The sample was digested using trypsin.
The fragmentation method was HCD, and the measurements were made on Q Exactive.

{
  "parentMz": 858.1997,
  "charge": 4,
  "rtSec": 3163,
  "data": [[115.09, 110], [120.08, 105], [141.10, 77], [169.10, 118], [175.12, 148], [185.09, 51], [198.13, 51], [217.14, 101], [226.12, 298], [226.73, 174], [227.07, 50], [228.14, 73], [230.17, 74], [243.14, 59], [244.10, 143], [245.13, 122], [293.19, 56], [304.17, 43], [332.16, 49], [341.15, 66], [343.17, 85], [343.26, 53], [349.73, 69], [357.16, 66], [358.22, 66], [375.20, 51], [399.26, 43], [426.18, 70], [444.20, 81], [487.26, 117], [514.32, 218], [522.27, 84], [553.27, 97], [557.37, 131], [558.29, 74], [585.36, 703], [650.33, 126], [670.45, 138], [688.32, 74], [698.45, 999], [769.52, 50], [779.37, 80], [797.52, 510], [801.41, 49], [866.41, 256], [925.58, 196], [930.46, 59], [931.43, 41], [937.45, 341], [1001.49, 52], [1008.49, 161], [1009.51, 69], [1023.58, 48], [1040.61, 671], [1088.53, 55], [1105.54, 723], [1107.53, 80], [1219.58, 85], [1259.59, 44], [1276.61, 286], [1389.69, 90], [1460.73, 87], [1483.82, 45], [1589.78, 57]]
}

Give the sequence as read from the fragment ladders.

The precursor has m/z 858.1997 and charge 4+, which gives a neutral mass of 3428.770 Da.

y series | from C-terminus | start H2O + H+ (19.018):
y1 175.12: +156.10 = R
y2 304.17: +129.05 = E
y3 375.20: +71.03 = A
y4 522.27: +147.07 = F
y5 650.33: +128.06 = Q
y6 779.37: +129.04 = E
y7 866.41: +87.04 = S
y8 937.45: +71.04 = A
y9 1008.49: +71.04 = A
y10 1105.54: +97.05 = P
y11 1219.58: +114.04 = N
y12 1276.61: +57.03 = G
y13 1389.69: +113.08 = L/I
y14 1460.73: +71.04 = A
y15 1589.78: +129.05 = E
From the end of the y ladder to the whole peptide (MH+): 1840.00 = an unassigned stretch

b series, reading in from the N-terminus, initial value a proton (1.007):
b1 343.26: +342.25 = L/I with the terminal +229.16
b3 514.32: +171.06 = a gap, perhaps G + N
b4 585.36: +71.04 = A
b5 698.45: +113.09 = L/I
b6 797.52: +99.07 = V
b7 925.58: +128.06 = Q
b8 1040.61: +115.03 = D

Given the precursor mass, the b ion at 1040.61 and the y ion at 1589.78 break bonds that are 800.39 apart: an unassigned stretch

The steps fix [TMT6plex]-L{171.06}ALVQD{800.39}EALGNPAASEQFAER, where a mass stands for residues that they leave open. Mass does not tell L from I, so L stands for either.

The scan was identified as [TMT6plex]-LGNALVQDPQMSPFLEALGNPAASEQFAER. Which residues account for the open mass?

GN accounts for the 171.06 gap (calc. 171.064).
PQMSPFL accounts for the 800.39 gap (calc. 800.389).
The peptide's calculated mass is 3428.724 Da.

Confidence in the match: firm, 99%
Fragment assignments: 698.45 b5; 1105.54 y10; 585.36 b4; 1040.61 b8; 797.52 b6; 937.45 y8; 226.12 int(PQ); 1276.61 y12; 866.41 y7; 514.32 b3; 925.58 b7; 1008.49 y9; 175.12 y1; 244.10 int(QD); 670.45 a5; 557.37 a4; 650.33 y5; 245.13 int(PF); 169.10 int(PA); 487.26 int(PFLE); 120.08 imm F; 217.14 int(PF-28); 553.27 y10(2+); 1389.69 y13; 1460.73 y14; 343.17 int(VQD); 1219.58 y11; 522.27 y4; 444.20 int(PQMS); 779.37 y6; 141.10 int(PA-28); 688.32 int(PQMSPF); 230.17 cleaved tag; 228.14 int(VQ); 341.15 int(QDP); 358.22 int(PFL); 357.16 int(PQM); 243.14 int(LE); 1589.78 y15; 343.26 b1; 185.09 int(SP); 198.13 int(PQ-28); 375.20 y3; 769.52 a6; 332.16 int(SPF); 1023.58 b8-17; 1259.59 y12-17; 304.17 y2